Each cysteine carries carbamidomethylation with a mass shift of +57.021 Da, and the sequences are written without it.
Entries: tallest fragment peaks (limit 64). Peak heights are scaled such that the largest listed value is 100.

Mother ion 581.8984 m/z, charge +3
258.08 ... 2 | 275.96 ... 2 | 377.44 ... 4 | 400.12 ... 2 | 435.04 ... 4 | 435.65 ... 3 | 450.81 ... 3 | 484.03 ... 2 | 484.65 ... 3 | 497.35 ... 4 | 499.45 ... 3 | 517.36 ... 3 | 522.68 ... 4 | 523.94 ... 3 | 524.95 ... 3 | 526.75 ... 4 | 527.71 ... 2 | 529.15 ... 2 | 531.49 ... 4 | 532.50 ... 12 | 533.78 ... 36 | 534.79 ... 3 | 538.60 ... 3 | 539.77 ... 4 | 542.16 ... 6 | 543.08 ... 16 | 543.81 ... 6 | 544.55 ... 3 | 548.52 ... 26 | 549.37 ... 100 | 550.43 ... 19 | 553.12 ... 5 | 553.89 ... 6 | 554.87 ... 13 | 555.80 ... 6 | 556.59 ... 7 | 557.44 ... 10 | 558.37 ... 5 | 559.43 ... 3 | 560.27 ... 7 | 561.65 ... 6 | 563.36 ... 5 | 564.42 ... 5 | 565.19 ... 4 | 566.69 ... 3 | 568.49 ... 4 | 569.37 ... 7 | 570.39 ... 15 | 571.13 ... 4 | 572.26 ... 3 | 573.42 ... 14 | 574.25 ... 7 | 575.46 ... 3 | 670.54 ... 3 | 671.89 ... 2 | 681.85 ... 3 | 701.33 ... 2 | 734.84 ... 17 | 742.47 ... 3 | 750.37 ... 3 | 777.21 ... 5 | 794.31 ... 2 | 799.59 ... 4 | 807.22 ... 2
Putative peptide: RGEGERS[+79.9663]DEENEEK
Certainty: very high, 99%
Also possible: none in contention
Elemental formula: C63H103N22O34P; Theoretical neutral mass: 1742.6745 Da; Precursor mass error: -0.6 ppm; Explained intensity: 31%; Cleavages seen: 3 of 13; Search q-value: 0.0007; Source protein: DNA-directed RNA polymerase III subunit RPC7 (Polr3g, Q6NXY9); Precursor neutral mass: 1742.673 Da; Residues whose order the peaks leave open: R1-E5, R6-E9, E10-E12, E13-K14
Fragment ions:
ion	m/z
prec-H3PO4^3+	549.37
b9^2+	548.52
b12^2+	734.84
b13-H3PO4^2+	750.37
b5	529.15

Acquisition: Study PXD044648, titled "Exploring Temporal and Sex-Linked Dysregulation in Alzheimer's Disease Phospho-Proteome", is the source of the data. Derived from Mus musculus. Sample conditions: material: hippocampus; time: 9 months of age; extract: TiO2-enriched phosphopeptides. Digest: trypsin. Instrument: LTQ Orbitrap Elite, CID. MS2 resolution: low (0.5 m/z tolerance).